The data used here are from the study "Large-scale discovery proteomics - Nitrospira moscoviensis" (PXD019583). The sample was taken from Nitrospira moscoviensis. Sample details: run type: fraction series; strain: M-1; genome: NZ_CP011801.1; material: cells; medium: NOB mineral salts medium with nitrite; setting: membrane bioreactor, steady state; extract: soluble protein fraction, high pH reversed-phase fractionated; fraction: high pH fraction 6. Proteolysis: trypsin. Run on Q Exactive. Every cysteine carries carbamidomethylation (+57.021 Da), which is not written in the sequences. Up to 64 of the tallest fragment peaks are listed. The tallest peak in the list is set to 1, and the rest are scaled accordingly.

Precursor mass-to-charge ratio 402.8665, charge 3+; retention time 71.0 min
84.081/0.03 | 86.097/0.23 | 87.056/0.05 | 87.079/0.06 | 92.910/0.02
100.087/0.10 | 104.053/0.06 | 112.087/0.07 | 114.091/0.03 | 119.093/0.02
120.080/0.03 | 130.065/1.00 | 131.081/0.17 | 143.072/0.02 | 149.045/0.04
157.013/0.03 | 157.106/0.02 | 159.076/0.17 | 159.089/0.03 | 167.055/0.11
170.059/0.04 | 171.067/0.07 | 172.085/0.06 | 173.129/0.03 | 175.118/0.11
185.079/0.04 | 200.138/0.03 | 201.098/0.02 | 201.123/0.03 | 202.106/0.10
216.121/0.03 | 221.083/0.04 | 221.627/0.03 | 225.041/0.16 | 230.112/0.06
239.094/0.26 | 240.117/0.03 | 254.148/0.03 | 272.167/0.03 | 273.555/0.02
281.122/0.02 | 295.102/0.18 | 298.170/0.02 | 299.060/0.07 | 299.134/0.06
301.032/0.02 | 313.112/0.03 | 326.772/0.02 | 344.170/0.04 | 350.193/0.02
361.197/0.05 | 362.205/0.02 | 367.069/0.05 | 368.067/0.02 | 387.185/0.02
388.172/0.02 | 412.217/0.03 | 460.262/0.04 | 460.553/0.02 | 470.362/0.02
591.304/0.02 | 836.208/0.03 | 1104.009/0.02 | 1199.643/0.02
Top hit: SAASLADMVWR [99%]
Modified residues: none | Formula: C52H83N15O16S | Mass error: -7.1 ppm | Explained intensity: 27% | Bond coverage: 6 of 10 | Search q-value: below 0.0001 | Source protein: Uncharacterized protein (NITMOv2_2413, A0A0K2GD02) | Residues: 25-35 | Organism: Nitrospira moscoviensis | Neutral mass: 1205.578 Da | Residues the ladder does not order: S1-A2, S4-D7
Peak labels: 86.097 is imm. L/I, 104.053 is imm. M, 112.087 is imm. R-NH3, 131.081 is a2, 157.106 is y1-H2O, 159.076 is b2, 159.089 is imm. W, 175.118 is y1, 230.112 is b3, 299.134 is b4-H2O, 344.170 is y2-NH3, 361.197 is y2, 387.185 is internal SLAD, 412.217 is b5-H2O, 460.262 is y3, 591.304 is y4